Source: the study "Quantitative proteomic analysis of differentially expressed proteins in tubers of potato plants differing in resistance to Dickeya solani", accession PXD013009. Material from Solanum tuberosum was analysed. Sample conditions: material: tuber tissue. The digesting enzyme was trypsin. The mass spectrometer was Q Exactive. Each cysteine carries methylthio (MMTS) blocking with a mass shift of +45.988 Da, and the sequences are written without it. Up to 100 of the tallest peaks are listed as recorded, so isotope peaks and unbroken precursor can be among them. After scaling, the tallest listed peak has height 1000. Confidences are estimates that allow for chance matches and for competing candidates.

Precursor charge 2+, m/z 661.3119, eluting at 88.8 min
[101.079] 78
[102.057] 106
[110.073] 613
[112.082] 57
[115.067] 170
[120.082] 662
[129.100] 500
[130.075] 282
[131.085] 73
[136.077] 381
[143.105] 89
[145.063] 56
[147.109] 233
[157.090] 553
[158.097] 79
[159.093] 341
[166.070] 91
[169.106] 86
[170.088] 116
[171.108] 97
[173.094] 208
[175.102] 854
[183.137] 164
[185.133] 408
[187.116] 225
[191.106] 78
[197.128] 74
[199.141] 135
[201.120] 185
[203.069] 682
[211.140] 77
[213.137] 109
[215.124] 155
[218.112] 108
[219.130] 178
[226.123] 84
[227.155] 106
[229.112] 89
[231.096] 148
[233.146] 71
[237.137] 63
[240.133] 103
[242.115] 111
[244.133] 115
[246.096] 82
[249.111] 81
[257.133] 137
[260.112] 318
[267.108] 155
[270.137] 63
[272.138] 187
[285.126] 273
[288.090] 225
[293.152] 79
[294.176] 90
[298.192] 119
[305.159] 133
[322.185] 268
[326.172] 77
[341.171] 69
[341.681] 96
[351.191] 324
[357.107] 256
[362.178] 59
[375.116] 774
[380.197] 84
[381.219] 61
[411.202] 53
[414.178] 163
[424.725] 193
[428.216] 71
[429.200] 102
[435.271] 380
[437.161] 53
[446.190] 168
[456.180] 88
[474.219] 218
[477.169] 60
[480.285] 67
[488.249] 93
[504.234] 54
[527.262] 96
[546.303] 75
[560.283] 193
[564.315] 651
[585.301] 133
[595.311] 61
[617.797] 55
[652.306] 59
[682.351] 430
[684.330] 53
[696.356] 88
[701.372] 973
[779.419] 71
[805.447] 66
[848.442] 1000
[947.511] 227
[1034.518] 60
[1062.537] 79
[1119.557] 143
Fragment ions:
* 322.185 = y2
* 435.271 = y3
* 564.315 = y4
* 701.372 = y5
* 351.191 = y5(2+)
* 848.442 = y6
* 424.725 = y6(2+)
* 947.511 = y7
* 1062.537 = y8
* 1119.557 = y9
* 560.283 = y9(2+)
* 617.797 = y10(2+)
* 203.069 = b2
* 375.116 = b4
* 305.159 = y2-17
* 546.303 = y4-18
* 357.107 = b4-18
* 652.306 = precursor-18(2+)
* 267.108 = HE internal
* 414.178 = FHE internal
* 527.262 = FHEI internal
* 102.057 = Imm-E
* 110.073 = Imm-H
* 120.082 = Imm-F
Best candidate: SDGDVFHEIFR (prob. 99%)
Molecular formula: C59H84N16O19 | Error: -0.5 ppm | Bonds covered: 9 of 10 | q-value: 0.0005 | Order taken from the database: F10-R11